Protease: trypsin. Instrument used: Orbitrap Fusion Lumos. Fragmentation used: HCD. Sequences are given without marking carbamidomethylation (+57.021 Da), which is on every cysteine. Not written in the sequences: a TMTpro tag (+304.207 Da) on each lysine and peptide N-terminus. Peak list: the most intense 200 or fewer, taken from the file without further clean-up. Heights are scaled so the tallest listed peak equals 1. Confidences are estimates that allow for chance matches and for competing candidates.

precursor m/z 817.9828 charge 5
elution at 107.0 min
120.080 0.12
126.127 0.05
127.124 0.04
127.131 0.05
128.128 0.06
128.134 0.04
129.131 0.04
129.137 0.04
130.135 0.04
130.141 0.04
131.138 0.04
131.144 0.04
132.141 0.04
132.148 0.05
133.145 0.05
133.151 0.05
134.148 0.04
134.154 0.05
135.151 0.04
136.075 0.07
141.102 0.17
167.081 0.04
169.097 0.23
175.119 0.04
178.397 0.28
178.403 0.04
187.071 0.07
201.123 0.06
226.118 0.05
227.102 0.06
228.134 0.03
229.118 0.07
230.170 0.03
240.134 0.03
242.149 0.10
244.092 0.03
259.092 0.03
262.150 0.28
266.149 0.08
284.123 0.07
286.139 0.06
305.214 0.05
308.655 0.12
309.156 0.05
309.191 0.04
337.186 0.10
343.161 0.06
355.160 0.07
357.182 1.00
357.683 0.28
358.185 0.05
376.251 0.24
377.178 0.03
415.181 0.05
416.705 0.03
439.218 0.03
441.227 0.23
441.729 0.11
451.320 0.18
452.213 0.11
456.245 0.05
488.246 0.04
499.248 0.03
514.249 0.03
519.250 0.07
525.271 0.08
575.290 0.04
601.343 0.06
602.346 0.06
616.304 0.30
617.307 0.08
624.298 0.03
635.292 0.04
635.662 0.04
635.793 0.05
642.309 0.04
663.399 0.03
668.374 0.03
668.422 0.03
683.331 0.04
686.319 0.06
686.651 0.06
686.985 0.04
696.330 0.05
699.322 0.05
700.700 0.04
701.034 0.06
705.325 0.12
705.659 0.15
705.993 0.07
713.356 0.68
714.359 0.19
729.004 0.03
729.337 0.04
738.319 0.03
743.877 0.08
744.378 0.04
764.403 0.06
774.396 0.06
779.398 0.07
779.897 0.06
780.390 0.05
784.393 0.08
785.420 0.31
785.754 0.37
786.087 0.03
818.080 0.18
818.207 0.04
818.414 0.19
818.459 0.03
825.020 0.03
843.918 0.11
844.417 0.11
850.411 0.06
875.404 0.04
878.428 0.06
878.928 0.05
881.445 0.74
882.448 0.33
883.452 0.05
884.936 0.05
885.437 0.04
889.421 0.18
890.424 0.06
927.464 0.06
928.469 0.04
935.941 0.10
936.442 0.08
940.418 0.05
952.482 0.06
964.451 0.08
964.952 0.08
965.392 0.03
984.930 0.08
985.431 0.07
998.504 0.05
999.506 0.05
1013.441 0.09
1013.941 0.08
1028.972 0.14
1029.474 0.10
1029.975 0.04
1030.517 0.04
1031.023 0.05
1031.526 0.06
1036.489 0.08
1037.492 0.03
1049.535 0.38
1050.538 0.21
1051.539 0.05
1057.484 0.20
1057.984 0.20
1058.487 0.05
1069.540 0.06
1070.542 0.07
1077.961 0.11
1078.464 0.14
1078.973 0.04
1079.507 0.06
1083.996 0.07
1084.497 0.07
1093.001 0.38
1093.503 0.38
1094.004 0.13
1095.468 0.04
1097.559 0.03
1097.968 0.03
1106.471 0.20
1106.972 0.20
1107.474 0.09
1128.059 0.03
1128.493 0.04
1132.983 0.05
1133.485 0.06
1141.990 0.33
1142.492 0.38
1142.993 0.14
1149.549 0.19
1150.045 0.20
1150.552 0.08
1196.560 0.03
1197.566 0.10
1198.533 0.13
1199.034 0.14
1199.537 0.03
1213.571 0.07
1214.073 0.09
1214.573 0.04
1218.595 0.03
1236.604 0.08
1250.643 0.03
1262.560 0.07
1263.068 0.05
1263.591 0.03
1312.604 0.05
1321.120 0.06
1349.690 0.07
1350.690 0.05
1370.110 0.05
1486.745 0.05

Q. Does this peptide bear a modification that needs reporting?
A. Yes. On the peptide: phosphorylation on S14.

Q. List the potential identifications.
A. APEGDDFLSLHAES(+79.97)DGEGALQVDLGEPAPAPPAADSR, firm, 99%

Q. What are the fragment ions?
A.
175.119: y1
262.150: y2
377.178: y3
519.250: y5
616.304: y6
308.655: y6++
713.356: y7
357.182: y7++
784.393: y8
881.445: y9
441.227: y9++
952.482: y10
1049.535: y11
525.271: y11++
376.251: b1
602.346: b3
774.396: b5
889.421: b6
1036.489: b7
1236.604: b9
1349.690: b10
1486.745: b11
743.877: b11++
779.398: b12++
843.918: b13++
984.930: b15++
1013.441: b16++
1077.961: b17++
1106.471: b18++
1141.990: b19++
1198.533: b20++
1262.560: b21++
696.330: y7-NH3
1218.595: b9-H2O
878.428: b14-H3PO4++
935.941: b15-H3PO4++
964.451: b16-H3PO4++
1028.972: b17-H3PO4++
1057.484: b18-H3PO4++
1093.001: b19-H3PO4++
1132.983: b19-H2O++
1149.549: b20-H3PO4++
1213.571: b21-H3PO4++
141.102: PA-CO internal
169.097: PA internal
187.071: EG internal
201.123: LS internal
227.102: PE internal
228.134: QV internal
229.118: DL internal
240.134: APA internal
242.149: LQ internal
244.092: GEG internal
266.149: PAP internal
284.123: PEG internal
286.139: DLG internal
337.186: PAPA internal
343.161: QVD internal
355.160: GEPA internal
415.181: DLGE internal
452.213: PPAAD internal
456.245: LQVD internal
120.080: Imm-F
305.214: intact tag
126.127: reporter
127.124: reporter
127.131: reporter
128.128: reporter
128.134: reporter
129.131: reporter
129.137: reporter
130.135: reporter
130.141: reporter
131.138: reporter
131.144: reporter
132.141: reporter
132.148: reporter
133.145: reporter
133.151: reporter
134.148: reporter
134.154: reporter
135.151: reporter
309.156: y6++ iso1
357.683: y7++ iso1
358.185: y7++ iso2
441.729: y9++ iso1
617.307: y6 iso1
714.359: y7 iso1
744.378: b11++ iso1
779.897: b12++ iso1
844.417: b13++ iso1
878.928: b14-H3PO4++ iso1
882.448: y9 iso1
883.452: y9 iso2
890.424: b6 iso1
936.442: b15-H3PO4++ iso1
964.952: b16-H3PO4++ iso1
985.431: b15++ iso1
1013.941: b16++ iso1
1029.474: b17-H3PO4++ iso1
1029.975: b17-H3PO4++ iso2
1037.492: b7 iso1
1050.538: y11 iso1
1051.539: y11 iso2
1057.984: b18-H3PO4++ iso1
1058.487: b18-H3PO4++ iso2
1078.464: b17++ iso1
1078.973: b17++ iso2
1093.503: b19-H3PO4++ iso1
1094.004: b19-H3PO4++ iso2
1106.972: b18++ iso1
1107.474: b18++ iso2
1133.485: b19-H2O++ iso1
1142.492: b19++ iso1
1142.993: b19++ iso2
1150.045: b20-H3PO4++ iso1
1150.552: b20-H3PO4++ iso2
1199.034: b20++ iso1
1199.537: b20++ iso2
1214.073: b21-H3PO4++ iso1
1214.573: b21-H3PO4++ iso2
1263.068: b21++ iso1
1350.690: b10 iso1